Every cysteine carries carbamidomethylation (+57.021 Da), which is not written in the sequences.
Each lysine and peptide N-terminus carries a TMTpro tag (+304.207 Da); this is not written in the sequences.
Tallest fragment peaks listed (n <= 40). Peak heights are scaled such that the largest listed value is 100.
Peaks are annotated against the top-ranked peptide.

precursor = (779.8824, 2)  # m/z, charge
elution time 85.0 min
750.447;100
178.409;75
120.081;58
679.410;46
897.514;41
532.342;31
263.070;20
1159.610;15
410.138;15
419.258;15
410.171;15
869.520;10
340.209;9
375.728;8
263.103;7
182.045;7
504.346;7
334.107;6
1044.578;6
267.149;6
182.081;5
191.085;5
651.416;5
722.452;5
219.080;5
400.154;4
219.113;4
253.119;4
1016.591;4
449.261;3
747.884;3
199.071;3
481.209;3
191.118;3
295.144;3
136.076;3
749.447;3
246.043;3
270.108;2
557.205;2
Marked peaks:
182.081,y1+
253.119,y2+
400.154,y3+
419.258,b1+
532.342,b2+
679.410,b3+
750.447,b4+
897.514,b5+
1044.578,b6+
1159.610,b7+
504.346,a2+
651.416,a3+
722.452,a4+
869.520,a5+
1016.591,a6+
747.884,p-CH4SO++
191.085,internal M[Oxidation]A-CO
191.118,internal FA-CO
219.080,internal M[Oxidation]A
219.113,internal FA
263.070,internal DM[Oxidation]
263.103,internal FD
267.149,internal FF-CO
295.144,internal FF
334.107,internal DM[Oxidation]A
410.138,internal FDM[Oxidation]
410.171,internal FFD
481.209,internal AFFD
557.205,internal FFDM[Oxidation]
120.081,immonium F
136.076,immonium Y
Match: NLFAFFDM[Oxidation]AY
Estimated confidence: confident, 99%
Alternative assignments: none
PTMs: oxidation on M8 | Formula: C69[13C]7H104N12[15N]2O19S | Monoisotopic mass: 1557.7498 Da | Precursor mass error: +0.3 ppm | Explained intensity: 80% | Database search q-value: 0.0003 | Specificity: one end was not made by the enzyme

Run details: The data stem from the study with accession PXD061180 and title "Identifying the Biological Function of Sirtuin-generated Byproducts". Species sampled: Homo sapiens. The study asks whether O-acetyl-ADP-ribose, a byproduct of sirtuin deacetylation, and related metabolites bind proteins. HCT116 cell lysates were treated with water or each metabolite, heated over a temperature gradient, and the soluble proteome was quantified in one TMTpro multiplex using a proteome integral solubility (PISA) assay. The runs are basic reversed-phase fractions of that single multiplex. Sample conditions: strain: HCT116; material: cell lysate; extract: soluble fraction after 48-58 °C heat gradient; multiplexed treatments: water control, O-acetyl-ADP-ribose, ADP-ribose, nicotinamide, NAD, AMP (1 mM each). The protease used was trypsin. Precursors were fragmented using HCD; instrument: Orbitrap Fusion Lumos.